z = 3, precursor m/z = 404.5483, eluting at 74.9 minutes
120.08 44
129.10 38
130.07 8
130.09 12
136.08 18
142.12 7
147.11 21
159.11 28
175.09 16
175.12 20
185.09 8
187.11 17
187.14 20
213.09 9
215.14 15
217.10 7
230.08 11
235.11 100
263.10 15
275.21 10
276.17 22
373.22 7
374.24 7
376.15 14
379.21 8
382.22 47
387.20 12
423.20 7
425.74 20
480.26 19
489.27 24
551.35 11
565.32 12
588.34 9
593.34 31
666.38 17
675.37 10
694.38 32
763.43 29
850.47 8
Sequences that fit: {"DFVSPDYLKK": "high"}
PTMs: none | Precursor error: -0.3 ppm | Intensity explained: 61% | Cleavages seen: 7 of 9 | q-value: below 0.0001 | Protein match: Glycerophosphodiester phosphodiesterase 1 (Gde1, Q9JL56) | Location: 279-288 | Observed mass: 1210.623 Da | Order not fixed by the main ion series: D1-F2, Y7-L8
Assigned peaks: 120.08 imm(F), 129.10 y1-H2O, 130.09 y1-NH3, 136.08 imm(Y), 147.11 y1, 159.11 internal-VS-CO, 185.09 internal-SP, 187.11 internal-VS, 213.09 internal-PD, 235.11 a2, 263.10 b2, 275.21 y2, 373.22 y6-H2O^2, 376.15 internal-PDY, 382.22 y6^2, 425.74 y7^2, 551.35 y4, 666.38 y5, 763.43 y6, 850.47 y7

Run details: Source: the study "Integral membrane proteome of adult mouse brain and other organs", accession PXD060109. Sampled organism(s): Mus musculus. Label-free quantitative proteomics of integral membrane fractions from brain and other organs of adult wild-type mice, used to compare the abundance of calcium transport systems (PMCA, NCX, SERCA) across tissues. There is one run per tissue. Conditions of this sample: genotype: wild type; material: forebrain; extract: integral membrane fraction (carbonate-extracted); time: adult. Peptides were produced with trypsin as the protease.